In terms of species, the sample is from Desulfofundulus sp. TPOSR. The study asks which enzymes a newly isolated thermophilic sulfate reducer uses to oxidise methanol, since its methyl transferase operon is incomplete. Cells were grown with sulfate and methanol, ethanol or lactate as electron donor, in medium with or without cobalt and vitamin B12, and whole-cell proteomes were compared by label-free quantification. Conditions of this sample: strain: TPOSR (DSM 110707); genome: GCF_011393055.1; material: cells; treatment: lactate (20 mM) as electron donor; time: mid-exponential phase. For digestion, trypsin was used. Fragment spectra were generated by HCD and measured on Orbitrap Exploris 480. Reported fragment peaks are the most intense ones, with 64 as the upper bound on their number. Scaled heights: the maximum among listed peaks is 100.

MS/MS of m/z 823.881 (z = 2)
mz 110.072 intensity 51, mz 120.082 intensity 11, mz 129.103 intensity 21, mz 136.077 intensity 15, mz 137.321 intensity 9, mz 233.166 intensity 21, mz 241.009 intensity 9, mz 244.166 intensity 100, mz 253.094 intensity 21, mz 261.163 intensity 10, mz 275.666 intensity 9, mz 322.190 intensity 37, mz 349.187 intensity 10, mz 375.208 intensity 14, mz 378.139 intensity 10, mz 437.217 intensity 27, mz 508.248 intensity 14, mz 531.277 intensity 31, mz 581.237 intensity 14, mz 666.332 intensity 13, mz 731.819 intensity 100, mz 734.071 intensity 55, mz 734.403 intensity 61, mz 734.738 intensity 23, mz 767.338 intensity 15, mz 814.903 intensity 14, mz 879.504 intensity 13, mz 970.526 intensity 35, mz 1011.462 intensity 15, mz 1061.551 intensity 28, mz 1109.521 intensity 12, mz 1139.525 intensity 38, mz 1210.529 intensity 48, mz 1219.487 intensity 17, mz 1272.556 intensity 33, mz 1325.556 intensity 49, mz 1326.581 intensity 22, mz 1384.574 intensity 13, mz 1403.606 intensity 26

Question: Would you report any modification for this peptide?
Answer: Nope.

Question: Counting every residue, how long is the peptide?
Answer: Residues: 15.

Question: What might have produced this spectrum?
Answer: IAHDAGAETDQYMPK (0.99)

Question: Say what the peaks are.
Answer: 244.166 is y2 +PK; 375.208 is y3 +M; 666.332 is y5 +QY; 1011.462 is y8 +ETD; 1139.525 is y10 +GA; 1210.529 is y11 +A; 1325.556 is y12 +D; 731.819 is y13(2+) +H; 767.338 is y14(2+) +A; 322.190 is b3 +IAH; 437.217 is b4 +D; 508.248 is b5 +A; 1272.556 is b12; 1403.606 is b13 +M; 129.103 is y1-H2O; 253.094 is int(HD); 110.072 is Imm-H; 136.077 is Imm-Y

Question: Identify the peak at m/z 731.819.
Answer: The ion observed at m/z 731.819 is y13(2+). It represents the last 13 residues (HDAGAETDQYMPK), charge 2+.